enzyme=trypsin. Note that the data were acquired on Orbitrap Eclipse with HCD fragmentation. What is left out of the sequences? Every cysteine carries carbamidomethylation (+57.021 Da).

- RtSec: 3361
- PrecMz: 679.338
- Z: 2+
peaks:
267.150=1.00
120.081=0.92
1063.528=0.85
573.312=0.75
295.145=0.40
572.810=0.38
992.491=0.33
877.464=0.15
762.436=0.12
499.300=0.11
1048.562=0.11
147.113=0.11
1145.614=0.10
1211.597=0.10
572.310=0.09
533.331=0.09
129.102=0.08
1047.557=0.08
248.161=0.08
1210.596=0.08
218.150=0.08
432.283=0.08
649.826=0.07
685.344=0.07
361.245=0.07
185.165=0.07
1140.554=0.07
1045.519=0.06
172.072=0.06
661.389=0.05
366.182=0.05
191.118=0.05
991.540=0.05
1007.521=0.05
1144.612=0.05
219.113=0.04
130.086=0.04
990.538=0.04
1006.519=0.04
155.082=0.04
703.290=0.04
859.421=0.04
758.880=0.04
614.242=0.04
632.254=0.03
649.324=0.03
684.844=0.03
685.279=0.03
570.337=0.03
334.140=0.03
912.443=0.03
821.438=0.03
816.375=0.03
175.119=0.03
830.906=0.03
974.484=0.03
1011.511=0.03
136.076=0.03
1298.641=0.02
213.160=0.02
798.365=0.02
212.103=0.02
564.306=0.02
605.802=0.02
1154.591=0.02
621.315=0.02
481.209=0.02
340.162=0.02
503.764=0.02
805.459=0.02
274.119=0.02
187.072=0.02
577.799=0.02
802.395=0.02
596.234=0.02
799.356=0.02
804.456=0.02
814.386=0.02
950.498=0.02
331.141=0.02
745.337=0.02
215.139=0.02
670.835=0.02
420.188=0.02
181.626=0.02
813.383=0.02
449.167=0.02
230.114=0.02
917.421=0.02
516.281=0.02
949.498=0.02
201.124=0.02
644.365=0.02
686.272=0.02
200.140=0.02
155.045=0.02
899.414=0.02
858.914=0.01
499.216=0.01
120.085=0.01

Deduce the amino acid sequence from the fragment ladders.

The precursor at m/z 679.338 with charge 2+ has a neutral mass of 1356.661 Da.

With water plus a proton (19.018) as the starting point, the y ladder from the C-terminus reads:
y1 147.113: +128.095 = K
y2 248.161: +101.048 = T
y3 361.245: +113.084 = L/I
y4 432.283: +71.038 = A
y5 533.331: +101.048 = T
y6 661.389: +128.058 = Q
y7 762.436: +101.047 = T
y8 877.464: +115.028 = D
y9 992.491: +115.027 = D
y10 1063.528: +71.037 = A
y11 1210.596: +147.068 = F
Gap from the last y ion to MH+: 147.07 = F

b ions, from the N-terminus, starting at a proton (1.007):
b2 295.145: +294.138 = possibly F + F
b3 366.182: +71.037 = A
b4 481.209: +115.027 = D
b5 596.234: +115.025 = D

The match is FFADDTQTALTK (calculated mass 1356.656 Da). The ladders do not distinguish L from I.

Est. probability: 0.99
Ions assigned:
267.150  a_2
120.081  Imm-F
1063.528  y_10
295.145  b_2
992.491  y_9
877.464  y_8
762.436  y_7
147.113  y_1
1211.597  y_11 isotope
533.331  y_5
129.102  y_1-H2O
248.161  y_2
1210.596  y_11
432.283  y_4
361.245  y_3
1045.519  y_10-H2O
661.389  y_6
366.182  b_3
191.118  internal-FA-CO
219.113  internal-FA
130.086  y_1-NH3
334.140  internal-FAD
974.484  y_9-H2O
212.103  internal-TQ-H2O
605.802  y_11²⁺
481.209  b_4
187.072  internal-AD
596.234  b_5
215.139  internal-LT
449.167  internal-FADD
230.114  internal-TQ
644.365  y_6-NH3
Probable co-eluting peptide: GNFGGSFAGSFGGAGGHAPGVAR, charge 3, m/z 678.99; its peaks: b_2 172.072, y_1 175.119, y_5 499.300, y_6 570.337, y_9 821.438, y_11 949.498, y_12 1006.519